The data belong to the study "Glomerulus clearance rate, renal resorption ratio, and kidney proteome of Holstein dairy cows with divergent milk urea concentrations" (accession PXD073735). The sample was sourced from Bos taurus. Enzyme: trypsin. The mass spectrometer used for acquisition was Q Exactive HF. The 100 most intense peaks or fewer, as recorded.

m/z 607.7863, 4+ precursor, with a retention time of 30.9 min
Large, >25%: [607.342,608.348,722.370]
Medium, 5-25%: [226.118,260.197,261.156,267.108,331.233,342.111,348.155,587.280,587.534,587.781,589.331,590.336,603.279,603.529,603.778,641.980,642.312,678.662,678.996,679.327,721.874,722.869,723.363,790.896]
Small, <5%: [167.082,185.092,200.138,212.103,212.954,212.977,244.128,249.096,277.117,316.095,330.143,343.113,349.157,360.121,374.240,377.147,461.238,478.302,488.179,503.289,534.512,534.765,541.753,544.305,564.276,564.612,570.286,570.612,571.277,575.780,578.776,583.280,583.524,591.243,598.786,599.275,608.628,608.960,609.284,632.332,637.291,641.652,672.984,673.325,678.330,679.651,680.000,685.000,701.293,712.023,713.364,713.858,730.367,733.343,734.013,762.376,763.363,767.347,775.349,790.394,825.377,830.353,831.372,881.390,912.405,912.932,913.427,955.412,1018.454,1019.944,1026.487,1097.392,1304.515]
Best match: QTM[Oxidation]QVDEHPRPQTTMEQ[Deamidated]LNK
Probability correct: 95%
Lower-ranked matches: none
Modified residues: oxidation on M3 and deamidation on Q17
Formula: C99H162N30O37S2
Backbone bonds with an ion: 12 of 19
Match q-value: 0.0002
Assignments: 261.16 y2 | 374.24 y3 | 503.29 y4 | 632.33 y5 | 763.36 y6 | 722.37 y12++ | 790.90 y13++ | 570.61 y14+++ | 912.93 y15++ | 641.98 y16+++ | 1026.49 y17++ | 767.35 y19+++ | 377.15 b3 | 244.13 y2-NH3 | 587.28 y10-NH3++ | 713.36 y12-H2O++ | 713.86 y12-NH3++ | 212.10 b2-H2O | 360.12 b3-NH3 | 488.18 b4-NH3 | 701.29 b6-H2O | 1018.45 b9-CH4SO | 603.28 precursor-H2O++++ | 603.53 precursor-NH3++++ | 587.78 y10-NH3++ M+1 | 603.78 precursor-NH3++++ M+1 | 642.31 y16+++ M+1 | 722.87 y12++ M+1 | 913.43 y15++ M+1